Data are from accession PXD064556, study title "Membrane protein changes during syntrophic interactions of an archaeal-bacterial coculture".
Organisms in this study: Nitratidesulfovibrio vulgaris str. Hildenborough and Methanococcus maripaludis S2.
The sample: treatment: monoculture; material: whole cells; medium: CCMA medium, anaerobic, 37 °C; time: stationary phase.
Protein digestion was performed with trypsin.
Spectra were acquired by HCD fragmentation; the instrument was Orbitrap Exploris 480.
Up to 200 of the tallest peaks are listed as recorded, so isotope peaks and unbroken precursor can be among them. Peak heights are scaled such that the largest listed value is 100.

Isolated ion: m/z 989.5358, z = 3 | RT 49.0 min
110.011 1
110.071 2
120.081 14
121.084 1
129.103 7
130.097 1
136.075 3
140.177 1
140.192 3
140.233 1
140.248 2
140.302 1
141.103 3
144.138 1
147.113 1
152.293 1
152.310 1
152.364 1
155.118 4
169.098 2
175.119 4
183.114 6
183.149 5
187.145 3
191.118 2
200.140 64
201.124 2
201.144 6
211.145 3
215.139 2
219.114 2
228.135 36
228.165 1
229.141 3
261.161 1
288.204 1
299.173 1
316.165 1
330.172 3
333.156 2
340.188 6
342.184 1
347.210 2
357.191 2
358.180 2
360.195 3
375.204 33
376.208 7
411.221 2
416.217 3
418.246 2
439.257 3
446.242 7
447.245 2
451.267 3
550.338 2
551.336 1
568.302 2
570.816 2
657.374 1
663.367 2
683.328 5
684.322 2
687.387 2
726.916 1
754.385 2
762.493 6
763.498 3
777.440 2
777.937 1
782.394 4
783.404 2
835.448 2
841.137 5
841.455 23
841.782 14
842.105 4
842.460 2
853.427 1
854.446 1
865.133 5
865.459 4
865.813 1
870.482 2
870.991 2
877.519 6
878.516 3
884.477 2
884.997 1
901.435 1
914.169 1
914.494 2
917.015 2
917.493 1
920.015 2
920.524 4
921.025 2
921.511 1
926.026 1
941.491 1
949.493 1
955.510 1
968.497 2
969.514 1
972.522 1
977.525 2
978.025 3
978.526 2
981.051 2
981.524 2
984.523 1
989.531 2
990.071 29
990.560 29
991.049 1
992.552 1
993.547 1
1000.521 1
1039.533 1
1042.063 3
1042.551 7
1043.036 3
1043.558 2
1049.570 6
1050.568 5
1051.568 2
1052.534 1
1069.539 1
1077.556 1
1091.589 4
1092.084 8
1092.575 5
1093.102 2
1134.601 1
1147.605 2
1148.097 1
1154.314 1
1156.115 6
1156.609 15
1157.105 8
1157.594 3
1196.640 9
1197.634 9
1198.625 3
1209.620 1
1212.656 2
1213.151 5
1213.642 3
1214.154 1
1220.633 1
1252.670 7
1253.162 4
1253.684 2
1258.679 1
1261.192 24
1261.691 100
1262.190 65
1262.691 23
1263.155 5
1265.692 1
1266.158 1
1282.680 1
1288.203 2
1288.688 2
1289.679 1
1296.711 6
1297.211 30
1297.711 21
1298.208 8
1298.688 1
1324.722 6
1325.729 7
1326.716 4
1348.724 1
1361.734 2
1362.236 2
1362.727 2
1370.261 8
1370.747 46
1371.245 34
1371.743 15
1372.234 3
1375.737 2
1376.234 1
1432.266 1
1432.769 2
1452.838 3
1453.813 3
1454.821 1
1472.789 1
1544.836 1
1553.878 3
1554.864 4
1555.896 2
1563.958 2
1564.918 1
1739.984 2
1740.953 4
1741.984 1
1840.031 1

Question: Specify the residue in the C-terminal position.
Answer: Arginine [R].

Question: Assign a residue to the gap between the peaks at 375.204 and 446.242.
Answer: For a gap of 71.038, the match is alanine (A), with residue mass 71.037.

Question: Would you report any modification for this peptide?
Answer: The answer is no.

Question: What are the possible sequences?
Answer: NIFAPIEVEDVWTKKFGDDLVVYIR (confidence 99%)

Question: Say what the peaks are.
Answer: [(120.081, "immonium F"), (121.084, "immonium F+i"), (136.075, "immonium Y"), (141.103, "internal AP-28"), (169.098, "internal AP"), (175.119, "y1"), (183.149, "internal PI-28"), (191.118, "internal FA-28"), (200.140, "a2"), (201.144, "a2+i"), (211.145, "internal PI"), (219.114, "internal FA"), (228.135, "b2"), (229.141, "b2+i"), (261.161, "internal IF"), (288.204, "y2"), (316.165, "internal FAP"), (340.188, "internal PIE"), (347.210, "a3"), (357.191, "b3-18"), (358.180, "b3-17"), (375.204, "b3"), (376.208, "b3+i"), (418.246, "a4"), (439.257, "y7^2"), (446.242, "b4"), (447.245, "b4+i"), (451.267, "y3"), (550.338, "y4"), (568.302, "internal PIEVE"), (683.328, "internal PIEVED"), (726.916, "y12^2"), (762.493, "y6"), (763.498, "y6+i"), (777.440, "y13^2"), (777.937, "y13^2+i"), (870.482, "y14^2"), (870.991, "y14^2+i"), (877.519, "y7"), (878.516, "y7+i"), (884.477, "b8"), (920.015, "y15^2"), (920.524, "y15^2+i"), (921.025, "y15^2+2i"), (977.525, "y16^2"), (978.025, "y16^2+i"), (978.526, "y16^2+2i"), (989.531, "parent^3"), (992.552, "y8"), (993.547, "y8+i"), (1042.063, "y17^2"), (1049.570, "y9"), (1050.568, "y9+i"), (1051.568, "y9+2i"), (1091.589, "y18^2"), (1092.084, "y18^2+i"), (1147.605, "y19-17^2"), (1148.097, "y19-17^2+i"), (1156.115, "y19^2"), (1156.609, "y19^2+i"), (1157.105, "y19^2+2i"), (1196.640, "y10"), (1197.634, "y10+i"), (1209.620, "b11-18"), (1212.656, "y20^2"), (1213.151, "y20^2+i"), (1252.670, "y21-17^2"), (1253.162, "y21-17^2+i"), (1258.679, "b22^2"), (1261.192, "y21^2"), (1288.203, "y22-17^2"), (1296.711, "y22^2"), (1324.722, "y11"), (1325.729, "y11+i"), (1361.734, "y23-17^2"), (1362.236, "y23-17^2+i"), (1362.727, "y23-17^2+2i"), (1452.838, "y12"), (1553.878, "y13"), (1739.984, "y14")]

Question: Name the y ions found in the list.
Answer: y1, y2, y3, y4, y6, y7, y8, y9, y10, y11, y12, y13, y14, y15, y16, y17, y18, y19, y20, y21 and y22.

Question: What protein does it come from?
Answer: Probable transcription termination protein NusA (nusA, Q6LXI5, Methanococcus maripaludis), residues 80 to 104.